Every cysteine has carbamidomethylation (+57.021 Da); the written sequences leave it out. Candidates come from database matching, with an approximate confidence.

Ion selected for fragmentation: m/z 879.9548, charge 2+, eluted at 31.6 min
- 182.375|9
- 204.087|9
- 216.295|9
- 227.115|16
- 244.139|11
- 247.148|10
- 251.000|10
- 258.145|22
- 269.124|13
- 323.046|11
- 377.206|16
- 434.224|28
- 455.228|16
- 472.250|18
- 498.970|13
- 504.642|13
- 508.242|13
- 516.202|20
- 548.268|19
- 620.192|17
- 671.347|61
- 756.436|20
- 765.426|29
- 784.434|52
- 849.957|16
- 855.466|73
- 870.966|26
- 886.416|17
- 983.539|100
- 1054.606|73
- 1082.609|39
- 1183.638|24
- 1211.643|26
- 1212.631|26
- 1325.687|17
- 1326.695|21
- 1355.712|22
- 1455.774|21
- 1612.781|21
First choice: SRVEAQLAQVENGTEK, almost certain, 99%
Modifications: none
Error: +2.4 ppm
Explained intensity: 71%
Backbone bonds with an ion: 11 of 15
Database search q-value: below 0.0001
Protein: Dynein heavy chain (LMXM_28_2880, E9B0B0)
Protein positions: 2743-2758
Protein's organism: Leishmania mexicana
Residues the ladder does not order: S1-R2, V3-E4, A5-Q6, T14-E15
What each peak is:
y3: 377.21
y4: 434.22
y5: 548.27
b2: 244.14
b4: 472.25
b6: 671.35
b7: 784.43
b8: 855.47
b9: 983.54
b10: 1082.61
b11: 1211.64
b12: 1325.69
b15: 1612.78
y2-H2O: 258.15
y8-H2O: 886.42
b2-NH3: 227.12
b4-NH3: 455.23
a7: 756.44
a10: 1054.61
a11: 1183.64
b12+i: 1326.70

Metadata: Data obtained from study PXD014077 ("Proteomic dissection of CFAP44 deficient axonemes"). Species of origin: Leishmania mexicana MHOM/GT/2001/U1103. The sample: strain: MHOM/GT/2001/U1103 Cas9 T7; material: flagellar skeletons (axonemes) of promastigotes; genotype: parental (Cas9 T7); extract: detergent- and salt-insoluble flagellar skeleton fraction. The digestion used trypsin. The instrument in this experiment was Q Exactive; ions were fragmented by HCD.